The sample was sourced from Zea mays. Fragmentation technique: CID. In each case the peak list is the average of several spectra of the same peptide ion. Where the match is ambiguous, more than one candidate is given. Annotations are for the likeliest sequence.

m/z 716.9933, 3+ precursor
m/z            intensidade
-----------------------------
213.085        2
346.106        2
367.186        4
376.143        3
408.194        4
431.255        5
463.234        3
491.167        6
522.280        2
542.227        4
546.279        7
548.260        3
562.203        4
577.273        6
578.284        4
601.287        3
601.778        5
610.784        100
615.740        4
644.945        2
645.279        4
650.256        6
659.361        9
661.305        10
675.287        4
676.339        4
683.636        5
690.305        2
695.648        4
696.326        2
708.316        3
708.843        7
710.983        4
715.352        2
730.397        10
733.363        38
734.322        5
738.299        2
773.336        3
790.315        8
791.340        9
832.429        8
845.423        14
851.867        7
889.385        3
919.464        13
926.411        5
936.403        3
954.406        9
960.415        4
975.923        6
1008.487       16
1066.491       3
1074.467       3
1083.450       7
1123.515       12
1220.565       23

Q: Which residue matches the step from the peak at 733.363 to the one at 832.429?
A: With a residue mass of 99.068, valine (V) matches the gap of 99.066.

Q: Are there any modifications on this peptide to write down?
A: Yes (oxidation on M11).

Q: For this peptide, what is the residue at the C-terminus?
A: It is histidine (H).

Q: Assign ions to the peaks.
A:
463.23: y4
577.27: y5 +N
676.34: y6 +V
733.36: y7 +G
367.19: y7^2
832.43: y8 +V
919.46: y9 +S
1066.49: y10 +M(+15.99)
708.32: y13^2 +GYE
851.87: y16^2 +TAD
975.92: y18^2 +TF
548.26: b5
734.32: b7 +AD
791.34: b8 +G
954.41: b9 +Y
1083.45: b10 +E
601.29: b6-H2O
773.34: b8-H2O
936.40: b9-H2O
960.42: b18-NH3^2
926.41: a9
695.65: prec-CH4SO^3
710.98: prec-H2O^3
408.19: internal-GVNH
578.28: y5 13C

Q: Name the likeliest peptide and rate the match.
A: TPTFTADGYEM(+15.99)SVGVNHLGH (confidence 0.99)

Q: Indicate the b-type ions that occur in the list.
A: b5, b7, b8, b9 and b10.

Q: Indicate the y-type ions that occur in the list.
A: y4, y5, y6, y7, y8, y9, y10, y13, y16 and y18.

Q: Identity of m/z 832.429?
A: The signal at m/z 832.429 corresponds to y8, namely the last 8 residues (VGVNHLGH), charge 1+.